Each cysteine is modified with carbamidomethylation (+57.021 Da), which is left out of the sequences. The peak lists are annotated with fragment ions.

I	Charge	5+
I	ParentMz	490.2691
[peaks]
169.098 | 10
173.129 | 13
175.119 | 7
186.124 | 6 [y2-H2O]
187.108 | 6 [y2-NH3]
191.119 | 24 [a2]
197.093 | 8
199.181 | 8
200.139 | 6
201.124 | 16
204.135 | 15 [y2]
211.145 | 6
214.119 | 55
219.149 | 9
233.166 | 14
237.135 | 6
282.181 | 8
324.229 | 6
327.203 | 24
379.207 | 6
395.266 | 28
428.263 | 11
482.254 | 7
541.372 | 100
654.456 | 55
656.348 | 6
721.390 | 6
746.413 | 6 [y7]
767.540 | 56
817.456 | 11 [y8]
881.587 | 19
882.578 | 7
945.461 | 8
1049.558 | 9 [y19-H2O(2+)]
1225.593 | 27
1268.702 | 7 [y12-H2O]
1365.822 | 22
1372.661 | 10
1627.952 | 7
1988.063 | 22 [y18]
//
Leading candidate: AFLQHVISQHQDLLAAIRSDGK - weak
Precursor neutral mass: 2446.309 Da

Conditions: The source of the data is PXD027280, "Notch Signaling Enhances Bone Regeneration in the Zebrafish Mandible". The sample derives from Danio rerio. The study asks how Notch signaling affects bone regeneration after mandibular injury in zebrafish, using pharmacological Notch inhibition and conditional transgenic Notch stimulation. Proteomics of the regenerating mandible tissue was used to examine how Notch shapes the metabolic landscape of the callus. Conditions of this sample: material: regenerating mandible tissue. Protein digestion was performed with trypsin. For these measurements the instrument was Q Exactive HF. Multiply charged fragments may be listed at their singly charged m/z, since the data were charge-deconvoluted.